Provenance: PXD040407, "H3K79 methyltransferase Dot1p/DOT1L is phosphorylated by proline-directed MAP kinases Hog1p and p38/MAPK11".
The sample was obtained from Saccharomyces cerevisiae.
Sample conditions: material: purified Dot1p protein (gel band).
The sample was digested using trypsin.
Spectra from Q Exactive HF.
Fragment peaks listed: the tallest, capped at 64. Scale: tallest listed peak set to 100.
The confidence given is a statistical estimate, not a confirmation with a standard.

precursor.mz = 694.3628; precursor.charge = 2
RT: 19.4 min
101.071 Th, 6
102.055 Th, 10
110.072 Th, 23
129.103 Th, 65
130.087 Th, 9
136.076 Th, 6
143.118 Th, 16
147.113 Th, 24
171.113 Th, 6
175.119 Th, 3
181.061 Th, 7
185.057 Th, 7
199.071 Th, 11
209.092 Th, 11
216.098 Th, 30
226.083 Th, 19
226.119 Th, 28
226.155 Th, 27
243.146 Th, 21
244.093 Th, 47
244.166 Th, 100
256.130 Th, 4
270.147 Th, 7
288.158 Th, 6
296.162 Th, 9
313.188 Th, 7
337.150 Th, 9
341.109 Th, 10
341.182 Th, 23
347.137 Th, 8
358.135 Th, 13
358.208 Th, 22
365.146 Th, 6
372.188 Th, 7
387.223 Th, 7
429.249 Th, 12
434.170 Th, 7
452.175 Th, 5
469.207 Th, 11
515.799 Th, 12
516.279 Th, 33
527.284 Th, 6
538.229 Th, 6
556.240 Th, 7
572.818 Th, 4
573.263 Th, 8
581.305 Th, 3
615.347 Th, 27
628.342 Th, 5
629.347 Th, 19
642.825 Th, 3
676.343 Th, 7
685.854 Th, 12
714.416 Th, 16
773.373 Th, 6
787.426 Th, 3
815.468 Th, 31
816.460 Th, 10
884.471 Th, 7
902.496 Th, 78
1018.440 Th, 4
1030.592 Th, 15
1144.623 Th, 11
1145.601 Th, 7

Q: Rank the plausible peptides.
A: NENKSTVVSANPK
P(correct): 99%

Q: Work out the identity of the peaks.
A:
102.055 Imm-E
129.103 y1-H2O
130.087 y1-NH3
147.113 y1
216.098 a2
226.083 b2-H2O
226.155 y2-H2O
243.146 internal NK
244.093 b2
244.166 y2
270.147 internal STV-H2O
288.158 internal STV
341.109 b3-NH3
341.182 y3-NH3
358.135 b3
358.208 y3
372.188 internal ENK
387.223 internal STVV
429.249 y4
469.207 b4-NH3
515.799 y10^2
516.279 y5
556.240 b5-NH3
572.818 y11^2
573.263 b5
615.347 y6
628.342 y12-H2O^2
685.854 prec-NH3^2
714.416 y7
773.373 b7
815.468 y8
902.496 y9
1030.592 y10
1144.623 y11

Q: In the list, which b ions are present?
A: b2, b3, b5 and b7.